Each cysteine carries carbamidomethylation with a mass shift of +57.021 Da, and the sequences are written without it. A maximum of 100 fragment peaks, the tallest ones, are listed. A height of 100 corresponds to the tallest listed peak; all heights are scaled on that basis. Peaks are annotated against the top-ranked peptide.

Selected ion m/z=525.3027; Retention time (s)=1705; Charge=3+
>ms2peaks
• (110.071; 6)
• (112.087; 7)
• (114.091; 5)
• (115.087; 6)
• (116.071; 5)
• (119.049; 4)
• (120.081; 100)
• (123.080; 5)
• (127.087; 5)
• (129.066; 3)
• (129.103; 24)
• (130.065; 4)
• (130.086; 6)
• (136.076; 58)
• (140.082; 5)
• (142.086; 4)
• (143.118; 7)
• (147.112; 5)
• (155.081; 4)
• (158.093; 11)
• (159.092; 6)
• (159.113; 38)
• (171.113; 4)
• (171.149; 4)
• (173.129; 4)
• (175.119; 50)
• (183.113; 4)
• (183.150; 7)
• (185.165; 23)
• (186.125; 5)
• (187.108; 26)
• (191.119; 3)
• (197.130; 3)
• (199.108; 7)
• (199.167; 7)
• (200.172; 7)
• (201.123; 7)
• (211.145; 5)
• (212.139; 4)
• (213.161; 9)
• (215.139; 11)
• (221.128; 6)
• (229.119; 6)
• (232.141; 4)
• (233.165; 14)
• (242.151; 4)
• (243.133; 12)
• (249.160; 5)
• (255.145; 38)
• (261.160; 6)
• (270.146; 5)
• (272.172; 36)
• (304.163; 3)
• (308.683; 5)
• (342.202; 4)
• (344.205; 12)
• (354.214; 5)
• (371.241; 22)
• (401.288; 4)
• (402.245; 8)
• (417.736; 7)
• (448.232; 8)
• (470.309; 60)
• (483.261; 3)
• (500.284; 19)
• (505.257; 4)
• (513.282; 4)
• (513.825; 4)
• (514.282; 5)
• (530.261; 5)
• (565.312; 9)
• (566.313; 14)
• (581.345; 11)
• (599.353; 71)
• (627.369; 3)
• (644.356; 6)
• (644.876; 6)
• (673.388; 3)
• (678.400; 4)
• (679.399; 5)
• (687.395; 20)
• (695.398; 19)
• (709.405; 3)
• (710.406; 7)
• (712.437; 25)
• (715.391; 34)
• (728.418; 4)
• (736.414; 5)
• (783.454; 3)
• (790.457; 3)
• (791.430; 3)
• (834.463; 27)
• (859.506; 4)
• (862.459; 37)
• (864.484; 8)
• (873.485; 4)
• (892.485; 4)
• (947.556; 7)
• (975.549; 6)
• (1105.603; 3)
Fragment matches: y1 = 175.119; y2 = 272.172; y3 = 371.241; y3++ = 186.125; y4 = 470.309; y5 = 599.353; y6 = 712.437; y7 = 859.506; b2 = 129.066; b4 = 448.232; b5 = 505.257; b7 = 715.391; b8 = 862.459; b9 = 975.549; y1-NH3 = 158.093; y2-NH3 = 255.145; y3-NH3 = 354.214; y5-H2O = 581.345; a7 = 687.395; a8 = 834.463; int GP-CO = 127.087; int GP = 155.081; int PL-CO = 183.150; int VP = 197.130; int EV-CO = 201.123; int PL = 211.145; int LE-CO = 215.139; int EV = 229.119; int LF-CO = 233.165; int LE = 243.133; int LF = 261.160; int LEV = 342.202; imm. R-NH3 = 112.087; imm. F = 120.081; imm. Y = 136.076
Candidates, best first:
* AGYRGPLFLEVVPR - almost certain
Cleavages seen: 10 of 13
Source protein: Putative 2-deoxycytidine 5-triphosphate deaminase (NITMOv2_4080, A0A0K2GHY9)
Protein positions: 141-154
Neutral mass: 1572.886 Da
Residues whose order the peaks leave open: A1-G2, Y3-R4, P6-L7

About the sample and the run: The sample was taken from Nitrospira moscoviensis. Recorded for this sample: strain: M-1; genome: NZ_CP011801.1; material: cells; medium: NOB mineral salts medium with nitrite; setting: membrane bioreactor, steady state; extract: membrane protein fraction (DDM solubilised). Digestion of the proteins employed trypsin. Instrument: Q Exactive.